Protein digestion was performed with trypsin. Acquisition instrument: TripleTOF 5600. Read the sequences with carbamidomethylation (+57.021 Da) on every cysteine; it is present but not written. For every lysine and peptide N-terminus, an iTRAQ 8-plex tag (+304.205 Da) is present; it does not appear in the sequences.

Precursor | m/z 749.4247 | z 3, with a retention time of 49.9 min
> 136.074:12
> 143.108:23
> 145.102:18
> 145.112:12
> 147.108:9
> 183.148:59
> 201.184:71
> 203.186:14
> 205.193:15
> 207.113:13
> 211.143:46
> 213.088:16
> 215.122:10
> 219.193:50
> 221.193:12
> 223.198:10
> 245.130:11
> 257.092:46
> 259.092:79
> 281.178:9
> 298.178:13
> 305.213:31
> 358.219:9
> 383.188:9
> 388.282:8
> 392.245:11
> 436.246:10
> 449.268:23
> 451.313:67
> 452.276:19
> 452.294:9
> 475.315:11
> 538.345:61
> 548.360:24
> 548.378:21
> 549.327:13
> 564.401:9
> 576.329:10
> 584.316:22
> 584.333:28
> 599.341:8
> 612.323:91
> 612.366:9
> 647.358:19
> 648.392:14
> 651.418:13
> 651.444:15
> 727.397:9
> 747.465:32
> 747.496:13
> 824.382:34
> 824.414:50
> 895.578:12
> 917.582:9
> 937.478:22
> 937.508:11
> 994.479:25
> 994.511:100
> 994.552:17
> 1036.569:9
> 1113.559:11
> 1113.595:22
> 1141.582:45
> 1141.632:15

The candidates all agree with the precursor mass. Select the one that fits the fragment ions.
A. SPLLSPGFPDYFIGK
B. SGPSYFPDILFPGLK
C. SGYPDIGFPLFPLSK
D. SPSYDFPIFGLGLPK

C
Per candidate, the matched b and y ions number 2 for A, 4 for B, 10 for C and 4 for D.

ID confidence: confident
Annotated peaks: immonium Y 136.074; int(PLS) 298.178; intact tag 305.213; b1 392.245; b2 449.268; y1 451.313; y2 538.345; a3 584.333; b3 612.323; y3 651.444; b5 824.414; b6 937.508; b7 994.511; a8 1113.595; b8 1141.582